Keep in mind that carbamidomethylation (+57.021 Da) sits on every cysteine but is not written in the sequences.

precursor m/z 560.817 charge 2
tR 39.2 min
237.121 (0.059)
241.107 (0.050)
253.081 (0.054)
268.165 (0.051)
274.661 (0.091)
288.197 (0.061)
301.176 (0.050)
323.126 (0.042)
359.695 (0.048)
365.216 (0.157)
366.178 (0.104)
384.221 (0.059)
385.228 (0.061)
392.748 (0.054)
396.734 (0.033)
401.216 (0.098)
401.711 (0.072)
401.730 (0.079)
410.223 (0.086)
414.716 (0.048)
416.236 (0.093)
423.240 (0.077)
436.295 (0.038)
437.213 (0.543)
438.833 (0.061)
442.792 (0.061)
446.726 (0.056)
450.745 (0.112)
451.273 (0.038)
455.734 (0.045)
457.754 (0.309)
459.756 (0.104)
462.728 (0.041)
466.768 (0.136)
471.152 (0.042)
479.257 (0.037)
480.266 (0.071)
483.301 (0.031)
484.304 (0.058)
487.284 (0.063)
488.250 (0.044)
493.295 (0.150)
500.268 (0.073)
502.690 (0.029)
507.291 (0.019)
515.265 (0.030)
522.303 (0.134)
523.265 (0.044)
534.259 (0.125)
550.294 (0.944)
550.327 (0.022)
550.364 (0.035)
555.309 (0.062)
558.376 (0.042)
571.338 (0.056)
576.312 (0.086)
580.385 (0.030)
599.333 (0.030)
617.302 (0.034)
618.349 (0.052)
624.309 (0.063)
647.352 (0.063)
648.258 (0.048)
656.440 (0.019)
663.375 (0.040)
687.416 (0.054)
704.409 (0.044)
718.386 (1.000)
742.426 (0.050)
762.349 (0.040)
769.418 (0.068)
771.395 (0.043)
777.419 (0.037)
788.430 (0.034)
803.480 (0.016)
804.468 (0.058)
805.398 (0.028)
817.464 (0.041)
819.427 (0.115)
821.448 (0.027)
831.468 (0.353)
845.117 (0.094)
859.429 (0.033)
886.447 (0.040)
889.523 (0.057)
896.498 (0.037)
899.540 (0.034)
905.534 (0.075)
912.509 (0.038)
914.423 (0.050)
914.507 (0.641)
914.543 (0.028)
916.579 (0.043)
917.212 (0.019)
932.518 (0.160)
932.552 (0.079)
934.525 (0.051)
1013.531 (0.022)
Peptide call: ALHDIPALTVA 95%
Modifications: none
Explained intensity: 52%
Cleavages seen: 6 of 10
Taxon: Caulobacter vibrioides
Specificity: one end was not made by the enzyme
Stretches of unproven order: A1-D4, V10-A11
Explained peaks: 359.70 b7 2+ | 366.18 int. LHD | 416.24 b8 2+ | 437.21 b4 | 457.75 b9-H2O 2+ | 459.76 y9-H2O 2+ | 466.77 b9 2+ | 479.26 int. LHDI | 507.29 b10-H2O 2+ | 522.30 a5 | 550.29 b5 | 571.34 y6 | 647.35 b6 | 718.39 b7 | 831.47 b8 | 914.51 b9-H2O | 932.52 b9

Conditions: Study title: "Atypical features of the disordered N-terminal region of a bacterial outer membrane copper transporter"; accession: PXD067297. The sample was prepared from Caulobacter vibrioides NA1000. Sample conditions: strain: NA1000; medium: PYE. Proteins were cut into peptides with trypsin. The instrument in this experiment was timsTOF Pro.